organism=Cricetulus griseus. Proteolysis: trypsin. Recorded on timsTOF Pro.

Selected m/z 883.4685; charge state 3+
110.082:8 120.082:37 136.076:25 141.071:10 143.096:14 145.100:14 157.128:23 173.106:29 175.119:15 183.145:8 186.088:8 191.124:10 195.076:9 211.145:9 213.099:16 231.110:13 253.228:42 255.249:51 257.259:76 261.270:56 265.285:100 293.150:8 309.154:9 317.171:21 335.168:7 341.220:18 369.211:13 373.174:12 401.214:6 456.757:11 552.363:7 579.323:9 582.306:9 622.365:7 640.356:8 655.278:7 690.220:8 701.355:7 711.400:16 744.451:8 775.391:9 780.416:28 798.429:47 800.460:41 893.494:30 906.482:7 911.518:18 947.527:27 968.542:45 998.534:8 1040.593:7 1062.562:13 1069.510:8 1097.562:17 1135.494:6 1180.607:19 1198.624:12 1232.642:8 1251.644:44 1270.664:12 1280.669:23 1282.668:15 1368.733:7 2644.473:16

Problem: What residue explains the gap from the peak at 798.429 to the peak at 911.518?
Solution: Here the gap is 113.089, a match for leucine or isoleucine (L/I) with its residue mass of 113.084.

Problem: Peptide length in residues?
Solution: Number of residues: 23.

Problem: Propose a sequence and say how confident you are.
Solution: [TMTpro]-AYTASLGETAVAFDFGPLATVSR - 99%

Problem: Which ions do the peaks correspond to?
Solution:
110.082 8 ?
120.082 37 immonium F
136.076 25 immonium Y
141.071 10 ?
143.096 14 ?
145.100 14 ?
157.128 23 ?
173.106 29 ?
175.119 15 y1
183.145 8 ?
186.088 8 ?
191.124 10 ?
195.076 9 ?
211.145 9 ?
213.099 16 ?
231.110 13 ?
253.228 42 ?
255.249 51 ?
257.259 76 ?
261.270 56 ?
265.285 100 ?
293.150 8 ?
309.154 9 ?
317.171 21 ?
335.168 7 ?
341.220 18 ?
369.211 13 ?
373.174 12 ?
401.214 6 ?
456.757 11 ?
552.363 7 ?
579.323 9 ?
582.306 9 ?
622.365 7 ?
640.356 8 b3
655.278 7 ?
690.220 8 ?
701.355 7 ?
711.400 16 b4
744.451 8 ?
775.391 9 ?
780.416 28 b5-18
798.429 47 b5
800.460 41 y8
893.494 30 b6-18
906.482 7 ?
911.518 18 b6
947.527 27 y9
968.542 45 b7
998.534 8 ?
1040.593 7 ?
1062.562 13 y10
1069.510 8 ?
1097.562 17 b8
1135.494 6 ?
1180.607 19 b9-18
1198.624 12 b9
1232.642 8 ?
1251.644 44 b10-18
1270.664 12 ?
1280.669 23 y12
1282.668 15 ?
1368.733 7 b11
2644.473 16 ?

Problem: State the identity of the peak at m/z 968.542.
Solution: At m/z 968.542 the ion is b7, which denotes the first 7 residues (AYTASLG), charge 1+.

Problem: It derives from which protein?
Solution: Nuclear pore complex protein Nup88 isoform X2 (Nup88, A0A8C2QGG9), residues 236 to 258; the same sequence is also encoded elsewhere (other genes: 1).

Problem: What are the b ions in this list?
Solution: b3, b4, b5, b6, b7, b8, b9 and b11.